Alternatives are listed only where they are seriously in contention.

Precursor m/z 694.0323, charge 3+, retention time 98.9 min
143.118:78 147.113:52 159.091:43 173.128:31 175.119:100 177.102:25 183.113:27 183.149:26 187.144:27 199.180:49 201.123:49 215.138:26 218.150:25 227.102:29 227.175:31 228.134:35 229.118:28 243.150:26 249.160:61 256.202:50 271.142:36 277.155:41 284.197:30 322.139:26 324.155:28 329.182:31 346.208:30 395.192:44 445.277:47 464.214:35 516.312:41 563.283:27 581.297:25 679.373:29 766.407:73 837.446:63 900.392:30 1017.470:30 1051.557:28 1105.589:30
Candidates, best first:
* IYC[Carbamidomethyl]PPEASVLLASYAVQAK, 0.99
Modifications: carbamidomethylation on C3; Formula: C95H150N22O28S; Explained intensity: 45%; Protein match: Merlin (NF2, P35240); Observed mass: 2079.075 Da; Stretches of unproven order: I1-Y2, C3-V9
Fragment annotation:
766.41 y7
837.45 y8
249.16 a2
147.11 y1
201.12 y2-NH3
445.28 y4
395.19 int. PPEA
516.31 y5
277.16 b2
329.18 y3-NH3
346.21 y3
1017.47 b9
900.39 b8-H2O
679.37 y6
324.16 int. PPE
322.14 int. ASY
218.15 y2

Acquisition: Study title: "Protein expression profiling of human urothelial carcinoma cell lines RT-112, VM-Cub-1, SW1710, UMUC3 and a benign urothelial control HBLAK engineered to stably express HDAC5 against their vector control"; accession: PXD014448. Material from Homo sapiens was analysed. The study examines how stable lentiviral overexpression of HDAC5 changes the proteome of four urothelial carcinoma cell lines (RT112, VM-Cub-1, SW1710, UM-UC-3), each compared with its vector-only control. A benign immortalized urothelial cell line (HBLAK) with vector only was included as a non-cancerous reference. Sample details: strain: SW1710; material: cultured cells; genotype: HDAC5 overexpression (lentiviral); health: urothelial carcinoma; medium: DMEM GlutaMAX with 10% fetal calf serum. Enzyme: trypsin. Instrument: Q Exactive; fragmentation: HCD.